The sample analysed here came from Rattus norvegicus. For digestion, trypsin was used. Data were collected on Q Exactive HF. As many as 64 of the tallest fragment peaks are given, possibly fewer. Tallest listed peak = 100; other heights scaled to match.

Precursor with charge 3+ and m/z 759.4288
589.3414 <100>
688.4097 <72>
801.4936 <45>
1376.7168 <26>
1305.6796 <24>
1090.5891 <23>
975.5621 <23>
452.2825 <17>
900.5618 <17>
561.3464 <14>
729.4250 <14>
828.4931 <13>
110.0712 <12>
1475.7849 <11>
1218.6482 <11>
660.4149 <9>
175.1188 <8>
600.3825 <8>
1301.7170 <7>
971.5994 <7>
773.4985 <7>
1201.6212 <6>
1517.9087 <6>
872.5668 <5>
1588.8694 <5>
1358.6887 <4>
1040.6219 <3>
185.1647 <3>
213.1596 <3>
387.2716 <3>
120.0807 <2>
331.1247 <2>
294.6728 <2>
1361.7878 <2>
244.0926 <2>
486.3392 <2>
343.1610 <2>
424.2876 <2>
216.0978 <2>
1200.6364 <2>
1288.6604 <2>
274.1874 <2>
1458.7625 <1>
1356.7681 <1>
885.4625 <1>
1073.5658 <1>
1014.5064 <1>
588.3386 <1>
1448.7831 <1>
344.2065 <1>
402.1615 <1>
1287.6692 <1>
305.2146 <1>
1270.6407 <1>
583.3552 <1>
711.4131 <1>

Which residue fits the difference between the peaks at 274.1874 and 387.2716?
The distance between the peaks is 113.0842, which fits the residue mass of leucine or isoleucine (L/I), 113.0841.

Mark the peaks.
{"175.1188": "y1", "274.1874": "y2", "387.2716": "y3", "486.3392": "y4", "600.3825": "y5", "729.4250": "y6", "828.4931": "y7", "975.5621": "y8", "1090.5891": "y9", "1218.6482": "y10", "1305.6796": "y11", "1376.7168": "y12", "1475.7849": "y13", "1588.8694": "y14", "452.2825": "b1", "589.3414": "b2", "688.4097": "b3", "801.4936": "b4", "900.5618": "b5", "971.5994": "b6", "1301.7170": "b9", "1448.7831": "b10", "583.3552": "y5-NH3", "711.4131": "y6-H2O", "1073.5658": "y9-NH3", "1200.6364": "y10-H2O", "1201.6212": "y10-NH3", "1287.6692": "y11-H2O", "1288.6604": "y11-NH3", "1458.7625": "y13-NH3", "1040.6219": "b7-H2O", "424.2876": "a1", "561.3464": "a2", "660.4149": "a3", "773.4985": "a4", "872.5668": "a5", "185.1647": "int(VL-CO)", "213.1596": "int(VL)", "216.0978": "int(SQ)", "244.0926": "int(QD)", "331.1247": "int(SQD)", "343.1610": "int(VEN)", "402.1615": "int(ASQD)", "110.0712": "imm(H)", "120.0807": "imm(F)", "305.2146": "intact tag"}

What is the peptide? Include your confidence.
(tmtpro)-FHVLVASQDFVENVLVR, 99%